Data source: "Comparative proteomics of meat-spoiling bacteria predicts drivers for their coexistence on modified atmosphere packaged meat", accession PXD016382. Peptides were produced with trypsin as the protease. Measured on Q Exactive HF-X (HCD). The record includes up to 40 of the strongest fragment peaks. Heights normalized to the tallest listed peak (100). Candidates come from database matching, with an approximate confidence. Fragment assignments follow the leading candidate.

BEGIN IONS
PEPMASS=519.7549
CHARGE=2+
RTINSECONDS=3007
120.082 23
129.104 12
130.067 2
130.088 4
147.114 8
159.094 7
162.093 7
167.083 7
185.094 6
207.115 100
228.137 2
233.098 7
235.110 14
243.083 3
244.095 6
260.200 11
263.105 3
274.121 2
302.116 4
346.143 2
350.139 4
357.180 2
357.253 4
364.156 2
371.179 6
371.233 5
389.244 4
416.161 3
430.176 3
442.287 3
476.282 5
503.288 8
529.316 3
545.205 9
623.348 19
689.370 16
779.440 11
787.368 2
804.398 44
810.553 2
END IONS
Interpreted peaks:
- 147.114: y1
- 260.200: y2
- 389.244: y3
- 503.288: y4
- 689.370: y5
- 804.398: y6
- 235.110: b2
- 350.139: b3
- 129.104: y1-H2O
- 130.088: y1-NH3
- 371.233: y3-H2O
- 787.368: y6-NH3
- 207.115: a2
- 244.095: internal-NE
- 263.105: internal-FD
- 274.121: internal-DW-CO
- 302.116: internal-DW
- 357.180: internal-NEL
- 416.161: internal-DWN
- 430.176: internal-WNE
- 545.205: internal-DWNE
- 120.082: F immonium
- 159.094: W immonium
Assignment: SFDWNELK - confident
Modifications: none
Molecular formula: C48H67N11O15
Monoisotopic mass: 1037.4818 Da
Cleavages seen: 6 of 7
Observed mass: 1037.495 Da